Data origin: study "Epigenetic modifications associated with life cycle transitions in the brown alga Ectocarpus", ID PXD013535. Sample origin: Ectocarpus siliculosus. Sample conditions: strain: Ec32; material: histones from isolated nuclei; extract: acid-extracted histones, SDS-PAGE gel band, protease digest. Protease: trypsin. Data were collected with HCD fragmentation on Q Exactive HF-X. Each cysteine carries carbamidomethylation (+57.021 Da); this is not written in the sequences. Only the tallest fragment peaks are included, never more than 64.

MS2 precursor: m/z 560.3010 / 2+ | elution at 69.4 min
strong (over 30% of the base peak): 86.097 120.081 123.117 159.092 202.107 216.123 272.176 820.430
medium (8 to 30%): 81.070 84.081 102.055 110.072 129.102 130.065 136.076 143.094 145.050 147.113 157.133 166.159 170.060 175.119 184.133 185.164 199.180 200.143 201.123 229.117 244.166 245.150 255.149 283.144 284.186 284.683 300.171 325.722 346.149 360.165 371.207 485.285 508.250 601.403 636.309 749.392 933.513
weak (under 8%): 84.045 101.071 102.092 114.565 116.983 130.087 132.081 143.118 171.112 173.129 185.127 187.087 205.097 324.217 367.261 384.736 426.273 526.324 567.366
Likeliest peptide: WLALQGFER
Certainty: 0.99
Mods: none; Molecular formula: C53H78N14O13; Mass error: +0.2 ppm; Matched intensity: 37%; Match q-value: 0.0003; Precursor neutral mass: 1118.587 Da; Order not fixed by the main ion series: G6-E8
Labelled peaks:
175.119: y1
508.250: y4
636.309: y5
749.392: y6
820.430: y7
933.513: y8
300.171: b2
371.207: b3
272.176: a2
426.273: int. LALQ
84.045: immonium E-H2O
86.097: immonium L/I
101.071: immonium Q
102.055: immonium E
120.081: immonium F
159.092: immonium W